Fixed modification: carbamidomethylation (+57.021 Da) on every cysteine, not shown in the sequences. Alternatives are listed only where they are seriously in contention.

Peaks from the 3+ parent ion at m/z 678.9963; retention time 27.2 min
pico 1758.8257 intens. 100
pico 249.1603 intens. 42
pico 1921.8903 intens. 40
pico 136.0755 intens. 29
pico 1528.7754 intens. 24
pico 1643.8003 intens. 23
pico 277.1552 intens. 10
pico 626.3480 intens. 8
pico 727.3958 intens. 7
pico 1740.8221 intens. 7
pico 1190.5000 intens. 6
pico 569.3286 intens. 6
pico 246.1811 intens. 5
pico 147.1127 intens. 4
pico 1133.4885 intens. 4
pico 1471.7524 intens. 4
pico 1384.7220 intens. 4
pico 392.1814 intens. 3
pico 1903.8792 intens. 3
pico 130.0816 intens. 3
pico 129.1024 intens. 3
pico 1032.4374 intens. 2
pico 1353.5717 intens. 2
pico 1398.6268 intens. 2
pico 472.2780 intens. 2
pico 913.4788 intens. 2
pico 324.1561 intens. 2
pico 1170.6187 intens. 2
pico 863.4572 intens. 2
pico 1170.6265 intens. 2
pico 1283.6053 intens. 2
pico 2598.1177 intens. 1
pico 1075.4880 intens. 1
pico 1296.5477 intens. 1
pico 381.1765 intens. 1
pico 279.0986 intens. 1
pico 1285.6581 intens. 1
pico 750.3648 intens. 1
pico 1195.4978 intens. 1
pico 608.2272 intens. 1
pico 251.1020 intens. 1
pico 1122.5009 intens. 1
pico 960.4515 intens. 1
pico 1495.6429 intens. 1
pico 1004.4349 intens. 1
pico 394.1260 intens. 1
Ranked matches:
* LYDDGSVDRTWTGPPEVK - confident
Modifications: none | Elemental formula: C90H135N23O31 | Calculated monoisotopic mass: 2033.9694 Da | Precursor mass error: -1.2 ppm | Intensity explained: 91% | Bonds covered: 15 of 17 | Source protein: Carboxylesterase 15 (E6C27_scaffold82G001000, A0A5A7V9G7) | Position in protein: 17-34 | Organism: Cucumis melo | Observed mass: 2033.967 Da
Explained peaks:
y1 147.1127
y2 246.1811
y4 472.2780
y5 569.3286
y6 626.3480
y7 727.3958
y8 913.4788
y10 1170.6265
y11 1285.6581
y12 1384.7220
y13 1471.7524
y14 1528.7754
y15 1643.8003
y16 1758.8257
y17 1921.8903
b2 277.1552
b3 392.1814
b10 1122.5009
y1-18 129.1024
y16-18 1740.8221
y17-18 1903.8792
b9-17 1004.4349
a2 249.1603
YD-28 internal 251.1020
YD internal 279.0986
PPE internal 324.1561
GPPE internal 381.1765
YDD internal 394.1260
Y immonium 136.0755

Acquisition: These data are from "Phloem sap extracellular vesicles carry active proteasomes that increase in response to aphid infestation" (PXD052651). Biological source: Cucumis melo var. momordica. Phloem sap EVs purified, processed by automated SP3 on carboxylate magnetic beads, trypsin digested; nanoLC C18 60 min gradient on TripleTOF 6600plus, data-dependent acquisition. The sample: material: phloem sap extracellular vesicles. Protease for the digest: trypsin. Instrument: TripleTOF 5600.